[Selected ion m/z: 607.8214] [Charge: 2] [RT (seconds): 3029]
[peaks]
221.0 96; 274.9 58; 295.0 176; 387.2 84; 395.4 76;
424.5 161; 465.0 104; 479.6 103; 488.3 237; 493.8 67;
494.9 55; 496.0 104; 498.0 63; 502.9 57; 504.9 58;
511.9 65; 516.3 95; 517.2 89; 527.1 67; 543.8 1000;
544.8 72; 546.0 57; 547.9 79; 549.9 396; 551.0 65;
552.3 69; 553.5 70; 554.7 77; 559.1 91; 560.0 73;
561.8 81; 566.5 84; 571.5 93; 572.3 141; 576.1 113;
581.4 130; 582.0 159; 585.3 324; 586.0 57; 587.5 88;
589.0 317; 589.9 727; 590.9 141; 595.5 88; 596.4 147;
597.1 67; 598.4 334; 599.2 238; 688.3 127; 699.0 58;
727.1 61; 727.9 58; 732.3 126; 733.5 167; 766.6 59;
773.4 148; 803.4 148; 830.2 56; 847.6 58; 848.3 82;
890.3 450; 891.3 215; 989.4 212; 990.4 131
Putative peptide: [Carbamidomethyl]-APVSAEDTLVR
Match probability: 65%
Neutral mass: 1213.628 Da
Peaks accounted for: 387.2 is y3, 488.3 is y4, 732.3 is y6, 803.4 is y7, 890.3 is y8, 989.4 is y9, 543.8 is y10^2, 727.1 is b7, 598.4 is p-H2O^2, 891.3 is y8 isotope, 990.4 is y9 isotope

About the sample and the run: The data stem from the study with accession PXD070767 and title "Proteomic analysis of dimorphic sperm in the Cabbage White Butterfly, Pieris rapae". This one is from Pieris rapae rapae. Sample conditions: health: wild-caught adult male. The protein sample was treated with trypsin for digestion. The peptide ions were fragmented by CID; the mass spectrometer was Orbitrap Fusion Lumos. Low-resolution MS/MS; allow 0.5 m/z on fragment masses.